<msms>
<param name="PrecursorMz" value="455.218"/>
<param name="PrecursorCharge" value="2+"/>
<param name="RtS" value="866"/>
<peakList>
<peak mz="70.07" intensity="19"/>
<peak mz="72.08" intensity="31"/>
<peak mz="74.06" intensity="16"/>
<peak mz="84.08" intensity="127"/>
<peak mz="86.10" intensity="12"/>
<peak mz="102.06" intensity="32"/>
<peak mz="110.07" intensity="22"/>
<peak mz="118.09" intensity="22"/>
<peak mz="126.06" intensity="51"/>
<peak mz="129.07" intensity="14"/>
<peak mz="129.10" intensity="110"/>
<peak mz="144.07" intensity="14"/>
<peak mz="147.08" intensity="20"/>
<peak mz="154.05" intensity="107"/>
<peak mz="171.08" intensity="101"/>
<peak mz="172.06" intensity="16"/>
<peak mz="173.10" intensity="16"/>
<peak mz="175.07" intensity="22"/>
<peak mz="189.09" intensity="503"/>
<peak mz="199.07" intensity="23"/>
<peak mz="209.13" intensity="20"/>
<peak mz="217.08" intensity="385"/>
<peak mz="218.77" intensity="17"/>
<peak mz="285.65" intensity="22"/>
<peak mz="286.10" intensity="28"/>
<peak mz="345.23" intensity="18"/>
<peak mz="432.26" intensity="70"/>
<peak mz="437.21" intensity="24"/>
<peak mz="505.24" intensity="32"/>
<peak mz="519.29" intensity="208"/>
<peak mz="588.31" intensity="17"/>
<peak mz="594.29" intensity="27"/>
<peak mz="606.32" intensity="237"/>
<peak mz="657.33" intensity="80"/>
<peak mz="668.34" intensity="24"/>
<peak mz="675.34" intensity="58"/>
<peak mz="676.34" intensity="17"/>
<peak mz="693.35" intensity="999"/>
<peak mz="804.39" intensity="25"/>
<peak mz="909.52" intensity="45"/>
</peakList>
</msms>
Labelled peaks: 72.08 = imm V, 102.06 = imm E, 118.09 = y1, 147.08 = int(SS-CO), 175.07 = int(SS), 189.09 = a2, 199.07 = b2-H2O, 217.08 = b2, 286.10 = b3-H2O, 345.23 = y3, 432.26 = y4, 519.29 = y5, 588.31 = y6-H2O, 606.32 = y6, 675.34 = y7-H2O, 676.34 = y7-NH3, 693.35 = y7, 804.39 = y8-H2O
Peptide call: SESSSSRAV
Confidence in the match: high, 99%
Calculated monoisotopic mass: 908.4199 Da
Bond coverage: 6 of 8
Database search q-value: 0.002
Taxon: Homo sapiens
Observed mass: 908.421 Da
Residues whose order the peaks leave open: S1-E2, R7-A8

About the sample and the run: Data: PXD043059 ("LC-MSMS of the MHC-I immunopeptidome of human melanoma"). The sample was prepared from Homo sapiens. Experimental condition: extract: MHC class I immunoprecipitated peptides. No protease step here; the peptides were measured undigested. The peptides were measured on orbitrap.